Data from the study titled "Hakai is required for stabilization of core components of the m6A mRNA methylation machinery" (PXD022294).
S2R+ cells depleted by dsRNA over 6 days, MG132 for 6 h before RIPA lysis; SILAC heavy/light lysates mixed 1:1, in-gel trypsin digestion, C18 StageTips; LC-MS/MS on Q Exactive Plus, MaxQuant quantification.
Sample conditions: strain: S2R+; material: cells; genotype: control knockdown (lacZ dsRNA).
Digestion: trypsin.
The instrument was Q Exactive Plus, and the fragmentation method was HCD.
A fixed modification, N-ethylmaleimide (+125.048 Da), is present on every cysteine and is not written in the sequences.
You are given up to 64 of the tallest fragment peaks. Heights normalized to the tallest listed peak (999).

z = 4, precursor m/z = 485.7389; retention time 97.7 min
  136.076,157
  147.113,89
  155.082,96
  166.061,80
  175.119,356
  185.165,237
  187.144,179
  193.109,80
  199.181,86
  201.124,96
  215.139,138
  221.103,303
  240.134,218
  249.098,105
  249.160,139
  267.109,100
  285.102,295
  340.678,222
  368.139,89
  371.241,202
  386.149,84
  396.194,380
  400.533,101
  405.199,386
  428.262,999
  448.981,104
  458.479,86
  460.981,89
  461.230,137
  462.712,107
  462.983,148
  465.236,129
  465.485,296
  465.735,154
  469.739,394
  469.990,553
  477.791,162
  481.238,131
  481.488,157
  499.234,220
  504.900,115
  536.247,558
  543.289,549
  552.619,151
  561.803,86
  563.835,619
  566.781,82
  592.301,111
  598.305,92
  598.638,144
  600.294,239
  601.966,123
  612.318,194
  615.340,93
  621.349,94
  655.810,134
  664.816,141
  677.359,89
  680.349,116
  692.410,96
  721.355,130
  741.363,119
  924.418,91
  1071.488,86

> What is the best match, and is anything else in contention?
M(+15.99)HTLLEKFDEHDGPVR
Probability: 99%

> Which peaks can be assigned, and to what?
428.26: y(4) | 536.25: y(9)²⁺ | 469.99: precursor-CH4SO⁴⁺ iso1 | 543.29: y(5) | 469.74: precursor-CH4SO⁴⁺ | 405.20: y(7)²⁺ | 396.19: y(7)-H2O²⁺ | 175.12: y(1) | 221.10: b(2)-CH4SO | 285.10: b(2) | 600.29: y(10)²⁺ | 340.68: y(6)²⁺ | 499.23: b(4) | 371.24: y(3) | 612.32: b(5) | 187.14: internal TL-CO | 481.49: precursor-NH3⁴⁺ | 552.62: y(14)³⁺ | 598.64: y(15)³⁺ iso1 | 664.82: y(11)²⁺ | 215.14: internal TL | 655.81: y(11)-H2O²⁺ | 481.24: y(12)³⁺ | 721.36: y(12)²⁺ | 741.36: b(6) | 680.35: y(6) | 504.90: b(12)³⁺ | 462.71: y(8)²⁺ | 249.10: internal EH-H2O | 448.98: y(15)⁴⁺ | 400.53: y(10)³⁺ | 267.11: internal EH | 155.08: internal GP | 598.31: y(15)³⁺ | 924.42: y(8) | 677.36: b(6)-CH4SO | 368.14: b(3)-H2O | 1071.49: y(9) | 386.15: b(3)